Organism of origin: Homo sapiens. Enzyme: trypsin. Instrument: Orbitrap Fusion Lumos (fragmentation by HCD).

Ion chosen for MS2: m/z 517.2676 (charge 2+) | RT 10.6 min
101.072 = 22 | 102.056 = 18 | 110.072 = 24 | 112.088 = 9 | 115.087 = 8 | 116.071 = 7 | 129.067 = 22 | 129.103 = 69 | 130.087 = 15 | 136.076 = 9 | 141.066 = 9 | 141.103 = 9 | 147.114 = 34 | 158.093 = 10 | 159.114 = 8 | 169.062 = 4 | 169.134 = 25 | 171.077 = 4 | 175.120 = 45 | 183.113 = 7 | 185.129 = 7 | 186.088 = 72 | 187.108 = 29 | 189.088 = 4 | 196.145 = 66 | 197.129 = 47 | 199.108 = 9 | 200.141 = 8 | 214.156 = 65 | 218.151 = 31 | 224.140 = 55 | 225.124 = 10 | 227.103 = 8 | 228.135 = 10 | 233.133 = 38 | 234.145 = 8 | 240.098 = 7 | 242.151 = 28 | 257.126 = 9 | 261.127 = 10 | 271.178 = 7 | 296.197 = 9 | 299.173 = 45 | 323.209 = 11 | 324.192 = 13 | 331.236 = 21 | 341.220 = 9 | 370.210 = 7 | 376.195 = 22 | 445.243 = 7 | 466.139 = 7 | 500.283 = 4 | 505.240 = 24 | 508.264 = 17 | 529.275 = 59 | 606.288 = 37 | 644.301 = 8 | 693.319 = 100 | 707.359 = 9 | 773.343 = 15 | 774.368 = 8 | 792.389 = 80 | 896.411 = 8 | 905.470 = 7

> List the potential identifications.
QLVSTESNR
Confidence in the match: secure, 99%

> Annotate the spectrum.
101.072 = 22 a1 | 102.056 = 18 Imm-E | 110.072 = 24 ? | 112.088 = 9 Imm-R-NH3 | 115.087 = 8 ? | 116.071 = 7 ? | 129.067 = 22 ? | 129.103 = 69 ? | 130.087 = 15 ? | 136.076 = 9 ? | 141.066 = 9 ? | 141.103 = 9 ? | 147.114 = 34 ? | 158.093 = 10 y1-NH3 | 159.114 = 8 ? | 169.062 = 4 ? | 169.134 = 25 ? | 171.077 = 4 ? | 175.120 = 45 y1 | 183.113 = 7 ? | 185.129 = 7 ? | 186.088 = 72 ? | 187.108 = 29 ? | 189.088 = 4 ? | 196.145 = 66 ? | 197.129 = 47 ? | 199.108 = 9 ? | 200.141 = 8 ? | 214.156 = 65 a2 | 218.151 = 31 ? | 224.140 = 55 b2-H2O | 225.124 = 10 b2-NH3 | 227.103 = 8 ? | 228.135 = 10 ? | 233.133 = 38 ? | 234.145 = 8 ? | 240.098 = 7 ? | 242.151 = 28 b2 | 257.126 = 9 ? | 261.127 = 10 ? | 271.178 = 7 ? | 296.197 = 9 ? | 299.173 = 45 ? | 323.209 = 11 b3-H2O | 324.192 = 13 b3-NH3 | 331.236 = 21 ? | 341.220 = 9 b3 | 370.210 = 7 ? | 376.195 = 22 y3 | 445.243 = 7 ? | 466.139 = 7 ? | 500.283 = 4 ? | 505.240 = 24 y4 | 508.264 = 17 precursor-H2O^2 | 529.275 = 59 ? | 606.288 = 37 y5 | 644.301 = 8 ? | 693.319 = 100 y6 | 707.359 = 9 ? | 773.343 = 15 ? | 774.368 = 8 ? | 792.389 = 80 y7 | 896.411 = 8 ? | 905.470 = 7 y8